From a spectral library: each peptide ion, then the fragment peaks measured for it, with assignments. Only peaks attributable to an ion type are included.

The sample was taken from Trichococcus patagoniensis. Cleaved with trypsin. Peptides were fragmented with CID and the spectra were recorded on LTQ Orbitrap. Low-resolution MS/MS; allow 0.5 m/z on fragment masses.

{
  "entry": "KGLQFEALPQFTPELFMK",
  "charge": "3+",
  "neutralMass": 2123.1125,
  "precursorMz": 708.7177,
  "mz": [433.11, 556.62, 610.26, 619.31, 630.25, 671.66, 680.56, 764.25, 774.18, 865.53, 887.48, 888.52, 1012.31, 1013.23, 1112.34],
  "I": [5, 9, 17, 100, 23, 12, 27, 9, 10, 15, 75, 4, 22, 3, 5],
  "ion": ["y7^2+", "b10^2+", "y10-H2O^2+", "y10^2+", "b11^2+", "b12-H2O^2+", "b12^2+", "y6", "b7", "y7", "b8", "b8 isotope", "y8", "y8 isotope", "b10"]
}
Confidence in the match: high